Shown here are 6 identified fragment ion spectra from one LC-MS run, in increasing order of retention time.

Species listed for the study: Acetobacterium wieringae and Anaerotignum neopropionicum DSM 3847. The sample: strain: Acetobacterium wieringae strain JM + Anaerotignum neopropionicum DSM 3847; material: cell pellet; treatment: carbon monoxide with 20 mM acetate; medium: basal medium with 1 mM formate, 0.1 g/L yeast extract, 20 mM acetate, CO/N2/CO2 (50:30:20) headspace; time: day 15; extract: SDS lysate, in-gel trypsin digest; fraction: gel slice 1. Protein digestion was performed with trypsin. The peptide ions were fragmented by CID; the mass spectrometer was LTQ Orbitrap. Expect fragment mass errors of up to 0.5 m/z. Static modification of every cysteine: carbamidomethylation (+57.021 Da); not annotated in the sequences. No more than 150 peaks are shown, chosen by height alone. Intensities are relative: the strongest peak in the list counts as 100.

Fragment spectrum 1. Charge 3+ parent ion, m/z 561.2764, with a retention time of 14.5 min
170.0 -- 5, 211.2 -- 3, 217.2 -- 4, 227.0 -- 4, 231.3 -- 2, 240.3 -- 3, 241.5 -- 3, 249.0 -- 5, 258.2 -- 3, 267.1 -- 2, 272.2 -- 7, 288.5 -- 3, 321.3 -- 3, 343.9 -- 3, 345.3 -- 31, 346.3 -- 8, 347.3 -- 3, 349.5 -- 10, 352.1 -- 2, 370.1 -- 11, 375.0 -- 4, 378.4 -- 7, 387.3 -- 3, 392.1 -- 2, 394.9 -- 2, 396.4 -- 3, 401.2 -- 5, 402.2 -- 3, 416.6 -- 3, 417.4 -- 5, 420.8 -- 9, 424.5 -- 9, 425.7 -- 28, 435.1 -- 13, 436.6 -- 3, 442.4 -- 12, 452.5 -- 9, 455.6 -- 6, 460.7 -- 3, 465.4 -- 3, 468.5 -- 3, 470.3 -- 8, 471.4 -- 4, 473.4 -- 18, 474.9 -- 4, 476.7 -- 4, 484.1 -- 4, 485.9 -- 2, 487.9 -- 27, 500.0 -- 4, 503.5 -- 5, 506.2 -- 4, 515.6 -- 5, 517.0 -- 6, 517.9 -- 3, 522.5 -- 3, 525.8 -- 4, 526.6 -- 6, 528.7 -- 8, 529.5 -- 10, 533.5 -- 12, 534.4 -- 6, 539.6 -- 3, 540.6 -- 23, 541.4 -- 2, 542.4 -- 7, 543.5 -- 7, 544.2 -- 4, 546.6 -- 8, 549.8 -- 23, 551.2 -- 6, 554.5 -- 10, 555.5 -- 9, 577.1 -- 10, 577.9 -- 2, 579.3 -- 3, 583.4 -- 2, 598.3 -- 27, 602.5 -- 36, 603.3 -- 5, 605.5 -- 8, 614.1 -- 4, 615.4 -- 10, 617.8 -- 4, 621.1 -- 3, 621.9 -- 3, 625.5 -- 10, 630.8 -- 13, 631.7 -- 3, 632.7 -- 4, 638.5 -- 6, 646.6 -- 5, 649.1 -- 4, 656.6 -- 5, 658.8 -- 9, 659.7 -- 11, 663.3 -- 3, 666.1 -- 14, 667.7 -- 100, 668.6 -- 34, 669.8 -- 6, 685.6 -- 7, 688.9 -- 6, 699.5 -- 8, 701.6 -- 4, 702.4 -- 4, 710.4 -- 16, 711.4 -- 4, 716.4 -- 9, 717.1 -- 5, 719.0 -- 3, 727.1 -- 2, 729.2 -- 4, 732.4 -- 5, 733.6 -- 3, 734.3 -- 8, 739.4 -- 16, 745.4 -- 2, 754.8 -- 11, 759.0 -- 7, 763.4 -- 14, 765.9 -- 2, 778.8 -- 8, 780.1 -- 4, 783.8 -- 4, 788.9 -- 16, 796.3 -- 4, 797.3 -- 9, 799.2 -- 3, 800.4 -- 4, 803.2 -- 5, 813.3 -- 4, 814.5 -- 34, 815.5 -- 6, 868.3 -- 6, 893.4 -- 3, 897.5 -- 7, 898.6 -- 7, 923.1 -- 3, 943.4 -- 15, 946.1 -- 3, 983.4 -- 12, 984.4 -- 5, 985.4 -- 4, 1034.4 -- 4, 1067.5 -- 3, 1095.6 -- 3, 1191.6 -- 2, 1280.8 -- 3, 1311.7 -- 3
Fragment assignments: 345.3 y3 +GLR, 473.4 y4 +Q, 602.5 y5 +E, 739.4 y6 +H, 435.1 y7²⁺ +E, 983.4 y8 +D, 1311.7 y11 +VQT, 763.4 y13²⁺ +DV, 272.2 b2 +RD, 470.3 b4 +VV, 598.3 b5 +Q, 699.5 b6 +T, 814.5 b7 +D, 943.4 b8 +E, 540.6 b9²⁺ +H, 425.7 y7-H2O²⁺, 442.4 a4, 815.5 b7 M+1, 984.4 y8 M+1
Candidates, best first:
  RDVVQTDEHEQGLR | 90%
Mods: none
Calculated mass: 1680.8180 Da
Error: -6.3 ppm

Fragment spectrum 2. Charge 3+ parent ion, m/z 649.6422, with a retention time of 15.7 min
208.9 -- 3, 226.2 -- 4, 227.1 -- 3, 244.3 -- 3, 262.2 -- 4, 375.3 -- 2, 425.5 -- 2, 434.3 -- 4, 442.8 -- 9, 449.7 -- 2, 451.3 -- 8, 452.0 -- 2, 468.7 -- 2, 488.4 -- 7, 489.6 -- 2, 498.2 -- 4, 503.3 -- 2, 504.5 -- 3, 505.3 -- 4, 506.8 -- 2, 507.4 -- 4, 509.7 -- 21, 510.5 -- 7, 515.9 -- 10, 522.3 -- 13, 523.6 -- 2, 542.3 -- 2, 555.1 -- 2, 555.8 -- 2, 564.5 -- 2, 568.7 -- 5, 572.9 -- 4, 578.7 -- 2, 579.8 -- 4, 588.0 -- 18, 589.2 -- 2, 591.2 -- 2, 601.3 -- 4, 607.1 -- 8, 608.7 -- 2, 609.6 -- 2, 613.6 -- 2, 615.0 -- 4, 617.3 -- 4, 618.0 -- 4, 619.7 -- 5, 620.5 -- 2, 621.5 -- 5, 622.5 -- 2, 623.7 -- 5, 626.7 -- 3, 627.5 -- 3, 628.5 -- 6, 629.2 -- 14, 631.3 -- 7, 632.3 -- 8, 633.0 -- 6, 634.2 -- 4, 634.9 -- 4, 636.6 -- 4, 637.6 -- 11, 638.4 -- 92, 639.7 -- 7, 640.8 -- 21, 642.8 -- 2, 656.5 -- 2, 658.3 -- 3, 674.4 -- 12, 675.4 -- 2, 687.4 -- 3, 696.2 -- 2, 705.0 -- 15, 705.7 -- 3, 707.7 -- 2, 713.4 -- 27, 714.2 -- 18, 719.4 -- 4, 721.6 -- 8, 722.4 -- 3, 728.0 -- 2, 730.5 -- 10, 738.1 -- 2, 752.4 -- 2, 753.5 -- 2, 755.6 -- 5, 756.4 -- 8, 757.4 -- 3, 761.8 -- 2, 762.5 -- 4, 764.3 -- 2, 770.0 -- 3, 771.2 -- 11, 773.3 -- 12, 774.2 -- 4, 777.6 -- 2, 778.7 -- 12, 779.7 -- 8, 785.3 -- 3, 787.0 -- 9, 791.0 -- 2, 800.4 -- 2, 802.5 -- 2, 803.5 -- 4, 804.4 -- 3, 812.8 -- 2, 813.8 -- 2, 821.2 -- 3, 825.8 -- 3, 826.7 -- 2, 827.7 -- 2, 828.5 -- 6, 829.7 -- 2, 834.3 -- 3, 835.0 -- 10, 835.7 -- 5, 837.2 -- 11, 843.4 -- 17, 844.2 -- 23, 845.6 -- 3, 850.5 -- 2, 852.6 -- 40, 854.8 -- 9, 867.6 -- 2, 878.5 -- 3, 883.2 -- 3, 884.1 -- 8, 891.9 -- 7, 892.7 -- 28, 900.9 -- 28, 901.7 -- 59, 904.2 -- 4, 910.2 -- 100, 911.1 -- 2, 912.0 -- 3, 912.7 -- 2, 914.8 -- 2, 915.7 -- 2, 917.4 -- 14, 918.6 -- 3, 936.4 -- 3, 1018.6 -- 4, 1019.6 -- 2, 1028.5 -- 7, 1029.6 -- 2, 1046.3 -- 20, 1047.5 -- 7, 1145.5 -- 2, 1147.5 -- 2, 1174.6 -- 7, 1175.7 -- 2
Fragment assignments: 262.2 y2 +DK, 375.3 y3 +L, 488.4 y4 +L, 617.3 y5 +E, 674.4 y6 +G, 803.5 y7 +E, 917.4 y8 +N, 1046.3 y9 +E, 1174.6 y10 +K, 588.0 y10²⁺, 713.4 y12²⁺ +NH, 771.2 y13²⁺ +D, 852.6 y14²⁺ +Y, 910.2 y15²⁺ +D, 607.1 y15³⁺, 522.3 b4, 773.3 b6 +NH, 515.9 b8²⁺ +KE, 637.6 b10²⁺ +NE, 730.5 b12²⁺ +GE, 787.0 b13²⁺ +L, 843.4 b14²⁺ or y14-H2O²⁺, 900.9 b15²⁺ or y15-H2O²⁺, 901.7 b7 or y15-NH3²⁺, 489.6 y4 M+1, 675.4 y6 M+1, 774.2 b6 M+1, 804.4 y7 M+1, 918.6 y8 M+1, 1047.5 y9 M+1, 1175.7 y10 M+1
Candidates, best first:
  KDYDNHKENEGELLDK | 99%
Mods: none
Calculated mass: 1945.9017 Da
Error: +1.6 ppm

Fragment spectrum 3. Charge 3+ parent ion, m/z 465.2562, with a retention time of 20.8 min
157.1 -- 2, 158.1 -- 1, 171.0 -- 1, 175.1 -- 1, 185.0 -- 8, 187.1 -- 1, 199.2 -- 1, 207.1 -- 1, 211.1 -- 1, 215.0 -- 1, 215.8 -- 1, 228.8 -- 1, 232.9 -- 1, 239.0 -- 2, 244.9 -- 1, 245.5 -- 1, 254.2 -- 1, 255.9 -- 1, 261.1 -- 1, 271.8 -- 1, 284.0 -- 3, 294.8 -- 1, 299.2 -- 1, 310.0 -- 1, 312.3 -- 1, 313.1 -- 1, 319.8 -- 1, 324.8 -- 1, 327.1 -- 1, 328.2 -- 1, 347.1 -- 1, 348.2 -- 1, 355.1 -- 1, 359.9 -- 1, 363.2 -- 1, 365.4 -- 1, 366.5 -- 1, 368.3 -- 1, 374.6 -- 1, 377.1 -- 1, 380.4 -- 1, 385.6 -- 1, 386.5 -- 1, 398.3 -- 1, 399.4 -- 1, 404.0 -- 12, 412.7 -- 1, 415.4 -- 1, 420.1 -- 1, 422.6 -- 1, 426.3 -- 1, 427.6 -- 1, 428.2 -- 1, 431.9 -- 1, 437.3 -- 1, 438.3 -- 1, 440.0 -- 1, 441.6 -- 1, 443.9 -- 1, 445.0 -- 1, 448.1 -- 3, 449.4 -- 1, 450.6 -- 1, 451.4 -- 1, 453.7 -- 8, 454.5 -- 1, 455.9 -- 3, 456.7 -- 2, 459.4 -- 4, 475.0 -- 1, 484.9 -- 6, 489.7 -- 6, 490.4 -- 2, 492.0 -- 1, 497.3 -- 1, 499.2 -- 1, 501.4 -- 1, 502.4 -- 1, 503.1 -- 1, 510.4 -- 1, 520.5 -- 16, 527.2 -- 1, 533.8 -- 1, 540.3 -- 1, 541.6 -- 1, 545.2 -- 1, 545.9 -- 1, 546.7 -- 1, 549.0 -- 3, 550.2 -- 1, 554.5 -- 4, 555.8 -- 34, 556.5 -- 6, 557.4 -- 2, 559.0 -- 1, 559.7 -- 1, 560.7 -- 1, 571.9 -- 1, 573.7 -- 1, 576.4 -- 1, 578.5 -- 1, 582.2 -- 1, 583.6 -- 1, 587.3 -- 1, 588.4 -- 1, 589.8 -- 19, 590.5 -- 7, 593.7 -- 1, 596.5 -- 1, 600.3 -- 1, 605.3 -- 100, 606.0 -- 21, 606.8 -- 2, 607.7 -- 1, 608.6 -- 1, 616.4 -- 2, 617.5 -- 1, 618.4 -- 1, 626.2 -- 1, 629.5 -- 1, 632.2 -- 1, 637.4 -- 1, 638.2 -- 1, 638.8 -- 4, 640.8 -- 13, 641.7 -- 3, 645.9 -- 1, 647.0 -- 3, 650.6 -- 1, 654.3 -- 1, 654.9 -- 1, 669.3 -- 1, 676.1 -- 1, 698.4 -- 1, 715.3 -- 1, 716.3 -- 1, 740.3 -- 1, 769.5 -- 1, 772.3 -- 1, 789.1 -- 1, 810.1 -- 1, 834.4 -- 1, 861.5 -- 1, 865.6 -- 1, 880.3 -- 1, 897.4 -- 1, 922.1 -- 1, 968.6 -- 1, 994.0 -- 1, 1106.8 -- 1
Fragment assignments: 484.9 y9²⁺, 520.5 y10²⁺ +A, 555.8 y11²⁺ +A, 605.3 y12²⁺ +V, 404.0 y12³⁺, 640.8 y13²⁺ +A, 185.0 b2 +LA, 284.0 b3 +V, 455.9 b10²⁺, 459.4 parent-H2O³⁺
Candidates, best first:
  LAVAAAQDLGATHR | 99%
Mods: none
Calculated mass: 1392.7474 Da
Error: -0.4 ppm

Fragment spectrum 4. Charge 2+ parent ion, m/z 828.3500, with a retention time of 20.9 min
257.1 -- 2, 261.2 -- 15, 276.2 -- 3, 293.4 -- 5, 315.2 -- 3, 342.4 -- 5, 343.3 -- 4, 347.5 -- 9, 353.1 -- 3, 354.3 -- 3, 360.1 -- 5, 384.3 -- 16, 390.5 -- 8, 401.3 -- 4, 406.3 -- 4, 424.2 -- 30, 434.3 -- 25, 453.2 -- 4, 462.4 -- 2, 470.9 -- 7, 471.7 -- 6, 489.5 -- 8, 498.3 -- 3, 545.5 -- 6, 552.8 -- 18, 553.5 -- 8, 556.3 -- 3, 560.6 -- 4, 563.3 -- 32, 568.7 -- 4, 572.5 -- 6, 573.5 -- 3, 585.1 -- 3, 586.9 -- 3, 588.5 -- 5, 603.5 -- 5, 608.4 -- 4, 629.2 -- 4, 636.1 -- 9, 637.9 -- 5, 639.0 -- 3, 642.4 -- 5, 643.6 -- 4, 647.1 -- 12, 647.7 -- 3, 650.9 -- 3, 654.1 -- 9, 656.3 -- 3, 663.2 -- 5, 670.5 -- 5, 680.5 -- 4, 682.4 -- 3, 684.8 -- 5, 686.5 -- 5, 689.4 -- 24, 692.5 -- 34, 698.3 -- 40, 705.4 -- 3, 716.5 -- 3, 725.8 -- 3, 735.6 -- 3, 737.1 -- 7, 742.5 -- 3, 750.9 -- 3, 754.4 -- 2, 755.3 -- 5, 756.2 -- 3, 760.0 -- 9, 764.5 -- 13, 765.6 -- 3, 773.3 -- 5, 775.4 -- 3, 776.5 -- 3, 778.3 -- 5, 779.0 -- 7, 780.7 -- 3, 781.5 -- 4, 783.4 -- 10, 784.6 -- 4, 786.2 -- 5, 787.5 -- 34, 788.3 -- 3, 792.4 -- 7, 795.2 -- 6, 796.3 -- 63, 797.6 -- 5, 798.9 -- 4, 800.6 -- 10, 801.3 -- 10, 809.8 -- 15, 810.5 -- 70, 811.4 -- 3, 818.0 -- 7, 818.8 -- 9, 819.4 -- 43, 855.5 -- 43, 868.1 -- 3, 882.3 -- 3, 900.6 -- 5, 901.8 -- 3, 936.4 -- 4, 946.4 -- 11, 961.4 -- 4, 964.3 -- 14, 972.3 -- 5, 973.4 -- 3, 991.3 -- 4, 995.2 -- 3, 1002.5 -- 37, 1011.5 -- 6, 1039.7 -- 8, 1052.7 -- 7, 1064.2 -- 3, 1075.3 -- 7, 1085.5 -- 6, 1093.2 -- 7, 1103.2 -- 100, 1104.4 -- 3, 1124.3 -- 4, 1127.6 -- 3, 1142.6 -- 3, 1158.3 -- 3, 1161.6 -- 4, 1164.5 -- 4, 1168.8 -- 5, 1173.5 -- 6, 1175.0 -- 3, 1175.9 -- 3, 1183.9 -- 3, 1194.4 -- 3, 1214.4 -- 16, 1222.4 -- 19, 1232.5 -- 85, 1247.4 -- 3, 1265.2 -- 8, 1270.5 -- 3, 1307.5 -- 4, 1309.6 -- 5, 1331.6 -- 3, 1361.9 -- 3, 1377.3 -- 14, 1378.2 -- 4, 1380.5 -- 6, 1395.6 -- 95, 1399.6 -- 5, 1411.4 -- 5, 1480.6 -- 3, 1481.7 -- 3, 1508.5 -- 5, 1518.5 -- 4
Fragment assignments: 276.2 y2 +TR, 434.3 y4 +SA, 563.3 y5 +E, 692.5 y6 +E, 855.5 y7 +Y, 1002.5 y8 +M[Oxidation], 1232.5 y10 +ET, 1395.6 y11 +Y, 698.3 y11²⁺, 261.2 b2 +M[Oxidation]L, 424.2 b3 +Y, 654.1 b5 +ET, 801.3 b6 +M[Oxidation], 964.3 b7 +Y, 1222.4 b9 +EE, 1309.6 b10 +S, 1380.5 b11 +A, 1085.5 y9-H2O, 1214.4 y10-H2O, 689.4 y11-H2O²⁺, 783.4 b6-H2O, 946.4 b7-H2O, 819.4 parent-H2O²⁺
Candidates, best first:
  M[Oxidation]LYETM[Oxidation]YEESATR | 99%
Mods: oxidation on M1 and oxidation on M6
Calculated mass: 1654.6855 Da
Error: -0.0 ppm

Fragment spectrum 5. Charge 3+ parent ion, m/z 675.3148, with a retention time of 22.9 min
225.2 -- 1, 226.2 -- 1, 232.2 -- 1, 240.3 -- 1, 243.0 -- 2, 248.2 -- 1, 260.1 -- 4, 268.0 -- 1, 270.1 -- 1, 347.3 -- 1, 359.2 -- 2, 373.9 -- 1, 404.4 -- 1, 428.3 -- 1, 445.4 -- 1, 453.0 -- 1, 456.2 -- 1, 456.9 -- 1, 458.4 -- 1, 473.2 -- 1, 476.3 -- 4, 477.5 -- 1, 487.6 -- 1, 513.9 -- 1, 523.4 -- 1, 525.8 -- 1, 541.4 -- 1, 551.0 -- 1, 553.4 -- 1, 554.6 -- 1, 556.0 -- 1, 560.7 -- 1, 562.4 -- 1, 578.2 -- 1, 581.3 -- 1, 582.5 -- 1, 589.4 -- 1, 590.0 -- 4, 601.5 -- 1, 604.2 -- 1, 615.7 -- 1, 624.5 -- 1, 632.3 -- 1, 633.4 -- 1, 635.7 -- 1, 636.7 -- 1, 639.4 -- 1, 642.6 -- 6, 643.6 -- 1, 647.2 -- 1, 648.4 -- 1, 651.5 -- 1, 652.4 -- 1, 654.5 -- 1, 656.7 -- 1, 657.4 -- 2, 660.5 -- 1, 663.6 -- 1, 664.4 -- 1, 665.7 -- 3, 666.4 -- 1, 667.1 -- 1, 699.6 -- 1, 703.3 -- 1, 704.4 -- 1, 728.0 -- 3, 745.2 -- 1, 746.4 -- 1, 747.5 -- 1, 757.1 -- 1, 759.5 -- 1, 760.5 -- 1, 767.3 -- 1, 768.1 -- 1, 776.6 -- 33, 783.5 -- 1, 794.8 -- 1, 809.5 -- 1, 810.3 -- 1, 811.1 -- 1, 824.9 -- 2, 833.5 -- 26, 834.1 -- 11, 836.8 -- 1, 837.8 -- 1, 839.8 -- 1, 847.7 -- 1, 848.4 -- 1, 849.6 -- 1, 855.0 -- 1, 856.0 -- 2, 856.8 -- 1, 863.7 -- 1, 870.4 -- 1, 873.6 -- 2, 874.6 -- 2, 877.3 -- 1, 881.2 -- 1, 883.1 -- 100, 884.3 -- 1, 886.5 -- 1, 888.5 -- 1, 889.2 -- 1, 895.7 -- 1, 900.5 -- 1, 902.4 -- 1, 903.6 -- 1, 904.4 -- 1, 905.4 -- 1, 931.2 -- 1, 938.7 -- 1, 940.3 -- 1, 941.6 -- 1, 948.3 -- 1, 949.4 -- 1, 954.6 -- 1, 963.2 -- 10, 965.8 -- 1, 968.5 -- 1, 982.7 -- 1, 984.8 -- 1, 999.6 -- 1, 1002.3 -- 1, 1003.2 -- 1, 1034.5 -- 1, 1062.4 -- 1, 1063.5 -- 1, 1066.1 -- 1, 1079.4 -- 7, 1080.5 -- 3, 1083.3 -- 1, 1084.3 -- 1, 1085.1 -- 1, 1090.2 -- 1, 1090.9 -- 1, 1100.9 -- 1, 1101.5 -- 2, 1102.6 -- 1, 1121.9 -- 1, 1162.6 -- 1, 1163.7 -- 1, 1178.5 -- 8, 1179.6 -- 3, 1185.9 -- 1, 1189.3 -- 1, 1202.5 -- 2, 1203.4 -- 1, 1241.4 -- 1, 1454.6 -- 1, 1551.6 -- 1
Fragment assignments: 728.0 y12²⁺, 776.6 y13²⁺ +P, 833.5 y14²⁺ +N, 883.1 y15²⁺ +V, 963.2 y16²⁺ +C, 260.1 b2 +VC
Candidates, best first:
  VCVNPGNEELESYEKEK | 90%
Mods: only the fixed ones
Calculated mass: 2022.9204 Da
Error: +1.1 ppm

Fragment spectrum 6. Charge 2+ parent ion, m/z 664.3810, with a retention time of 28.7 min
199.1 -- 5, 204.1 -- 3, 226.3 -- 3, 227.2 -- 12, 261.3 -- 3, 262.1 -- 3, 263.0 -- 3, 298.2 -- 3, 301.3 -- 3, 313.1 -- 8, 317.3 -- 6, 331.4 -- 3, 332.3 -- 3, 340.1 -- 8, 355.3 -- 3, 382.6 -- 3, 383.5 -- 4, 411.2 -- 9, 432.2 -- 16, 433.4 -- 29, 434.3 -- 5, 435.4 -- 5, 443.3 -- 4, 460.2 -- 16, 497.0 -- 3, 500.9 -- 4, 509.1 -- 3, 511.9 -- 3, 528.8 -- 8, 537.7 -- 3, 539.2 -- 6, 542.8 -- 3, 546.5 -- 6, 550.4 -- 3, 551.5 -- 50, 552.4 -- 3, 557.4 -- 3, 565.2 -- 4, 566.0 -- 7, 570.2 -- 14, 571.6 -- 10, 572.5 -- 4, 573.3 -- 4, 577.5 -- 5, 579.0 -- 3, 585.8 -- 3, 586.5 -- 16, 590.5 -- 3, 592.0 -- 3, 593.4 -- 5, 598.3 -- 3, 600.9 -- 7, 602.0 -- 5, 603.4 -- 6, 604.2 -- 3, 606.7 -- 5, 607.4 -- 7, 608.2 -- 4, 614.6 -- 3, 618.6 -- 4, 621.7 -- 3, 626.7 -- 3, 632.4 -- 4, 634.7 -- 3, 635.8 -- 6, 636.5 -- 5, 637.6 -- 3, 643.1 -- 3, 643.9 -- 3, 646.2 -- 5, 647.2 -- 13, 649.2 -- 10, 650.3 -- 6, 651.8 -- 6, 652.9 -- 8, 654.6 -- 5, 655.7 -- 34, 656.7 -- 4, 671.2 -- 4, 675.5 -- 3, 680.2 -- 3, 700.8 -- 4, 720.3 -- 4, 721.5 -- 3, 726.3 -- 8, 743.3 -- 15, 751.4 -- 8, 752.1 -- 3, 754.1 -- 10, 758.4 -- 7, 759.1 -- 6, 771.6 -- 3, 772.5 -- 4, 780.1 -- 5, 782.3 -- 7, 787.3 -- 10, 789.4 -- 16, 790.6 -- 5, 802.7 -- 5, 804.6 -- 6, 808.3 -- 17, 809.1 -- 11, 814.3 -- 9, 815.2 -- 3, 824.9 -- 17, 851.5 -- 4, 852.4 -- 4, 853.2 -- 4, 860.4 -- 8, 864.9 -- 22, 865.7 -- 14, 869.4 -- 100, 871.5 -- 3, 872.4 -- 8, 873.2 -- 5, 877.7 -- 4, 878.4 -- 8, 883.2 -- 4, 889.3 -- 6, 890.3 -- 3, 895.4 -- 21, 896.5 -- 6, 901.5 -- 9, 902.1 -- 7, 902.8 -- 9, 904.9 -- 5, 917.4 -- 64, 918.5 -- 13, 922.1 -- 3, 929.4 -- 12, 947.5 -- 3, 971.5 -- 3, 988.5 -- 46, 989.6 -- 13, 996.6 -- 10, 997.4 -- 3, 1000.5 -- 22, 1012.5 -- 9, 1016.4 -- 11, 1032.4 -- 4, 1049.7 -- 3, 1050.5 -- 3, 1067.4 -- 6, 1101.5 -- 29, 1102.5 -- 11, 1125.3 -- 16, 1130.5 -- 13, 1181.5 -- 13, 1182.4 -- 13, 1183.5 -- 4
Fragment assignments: 332.3 y3 +ANK, 433.4 y4 +T, 789.4 y7 +NEL, 860.4 y8 +A, 917.4 y9 +G, 988.5 y10 +A, 1101.5 y11 +I, 551.5 y11²⁺, 227.2 b2 +LI, 340.1 b3 +I, 411.2 b4 +A, 782.3 b8, 895.4 b9 +L, 996.6 b10 +T, 1181.5 b12 +AN, 199.1 a2, 655.7 parent-H2O²⁺, 434.3 y4 M+1, 790.6 y7 M+1, 896.5 b9 M+1, 918.5 y9 M+1, 989.6 y10 M+1, 1102.5 y11 M+1
Candidates, best first:
  LIIAGANELTANK | 99%
Mods: none
Calculated mass: 1326.7507 Da
Error: -2.5 ppm